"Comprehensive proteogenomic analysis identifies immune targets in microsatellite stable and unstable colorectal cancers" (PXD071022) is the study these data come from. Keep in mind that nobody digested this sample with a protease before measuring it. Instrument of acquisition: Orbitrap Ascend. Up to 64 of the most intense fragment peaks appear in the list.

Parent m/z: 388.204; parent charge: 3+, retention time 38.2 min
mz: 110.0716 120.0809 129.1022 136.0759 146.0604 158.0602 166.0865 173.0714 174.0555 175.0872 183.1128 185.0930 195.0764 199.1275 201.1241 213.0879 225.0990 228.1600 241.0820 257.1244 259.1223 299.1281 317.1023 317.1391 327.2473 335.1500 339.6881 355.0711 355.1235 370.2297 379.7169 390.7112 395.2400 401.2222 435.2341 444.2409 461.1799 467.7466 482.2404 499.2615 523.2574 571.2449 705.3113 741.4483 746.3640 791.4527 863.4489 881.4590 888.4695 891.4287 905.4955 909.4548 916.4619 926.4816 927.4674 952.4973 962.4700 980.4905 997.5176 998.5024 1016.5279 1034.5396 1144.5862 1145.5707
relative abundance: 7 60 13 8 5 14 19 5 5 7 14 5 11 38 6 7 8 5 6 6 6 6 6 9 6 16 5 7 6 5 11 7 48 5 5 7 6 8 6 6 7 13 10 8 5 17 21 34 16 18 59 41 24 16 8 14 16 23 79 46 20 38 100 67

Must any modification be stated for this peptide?
No modifications to list.

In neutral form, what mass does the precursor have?
First m/z − 1.00728, then × 3: 1161.590 Da.

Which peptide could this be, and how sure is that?
QENLRREAF, probability 0.99

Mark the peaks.
immonium F = 120.0809, y1 = 166.0865, b2-NH3 = 241.0820, y5++ = 339.6881, b3-NH3 = 355.1235, b6-NH3++ = 390.7112, b8++ = 499.2615, y6 = 791.4527, y7-NH3 = 888.4695, y7 = 905.4955, b7-NH3 = 909.4548, b7 = 926.4816, b8-NH3 = 980.4905, b8 = 997.5176, y8-H2O = 1016.5279, y8 = 1034.5396

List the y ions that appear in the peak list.
y1, y5, y6, y7 and y8.

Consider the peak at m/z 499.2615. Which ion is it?
You are looking at b8++ at m/z 499.2615, which corresponds to the first 8 residues (QENLRREA), charge 2+.